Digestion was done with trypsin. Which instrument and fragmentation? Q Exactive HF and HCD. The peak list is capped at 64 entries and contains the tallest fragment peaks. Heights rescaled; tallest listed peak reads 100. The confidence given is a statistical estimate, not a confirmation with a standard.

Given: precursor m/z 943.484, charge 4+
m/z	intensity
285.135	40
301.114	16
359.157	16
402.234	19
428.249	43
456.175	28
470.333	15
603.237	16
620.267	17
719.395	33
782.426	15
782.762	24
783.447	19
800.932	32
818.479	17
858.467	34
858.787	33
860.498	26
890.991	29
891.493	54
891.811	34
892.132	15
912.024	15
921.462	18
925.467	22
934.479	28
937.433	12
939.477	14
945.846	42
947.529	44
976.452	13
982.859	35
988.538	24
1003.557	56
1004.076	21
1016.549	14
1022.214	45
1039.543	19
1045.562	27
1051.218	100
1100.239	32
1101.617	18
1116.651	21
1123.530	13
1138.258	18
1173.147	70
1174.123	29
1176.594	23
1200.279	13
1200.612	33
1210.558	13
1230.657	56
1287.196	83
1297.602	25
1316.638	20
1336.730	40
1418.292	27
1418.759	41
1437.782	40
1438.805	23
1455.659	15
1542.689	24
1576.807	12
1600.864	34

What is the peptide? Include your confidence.
TAADNFSTQYVLDGSGHILSQKPSHLGQGTTVTALR (prob. 0.99)

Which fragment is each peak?
* 818.479 = y8
* 1003.557 = y10 +GQ
* 1116.651 = y11 +L
* 1437.782 = y14 +PSH
* 719.395 = y14^2
* 783.447 = y15^2 +K
* 890.991 = y17^2 +SQ
* 947.529 = y18^2 +L
* 1004.076 = y19^2 +I
* 1173.147 = y23^2
* 782.426 = y23^3
* 1230.657 = y24^2 +D
* 1287.196 = y25^2 +L
* 858.467 = y25^3
* 1336.730 = y26^2 +V
* 891.493 = y26^3
* 945.846 = y27^3 +Y
* 988.538 = y28^3 +Q
* 1022.214 = y29^3 +T
* 1051.218 = y30^3 +S
* 1100.239 = y31^3 +F
* 1138.258 = y32^3 +N
* 1176.594 = y33^3 +D
* 1200.279 = y34^3 +A
* 359.157 = b4
* 620.267 = b6 +NF
* 456.175 = b5-NH3
* 603.237 = b6-NH3
* 301.114 = internal-ADN
* 782.762 = y23^3+i
* 1200.612 = y34^3+i

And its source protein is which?
PMS1 protein homolog 1 (PMS1, P54277), residues 112 to 147.

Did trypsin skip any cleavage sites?
No missed sites.

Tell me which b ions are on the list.
b4 and b6.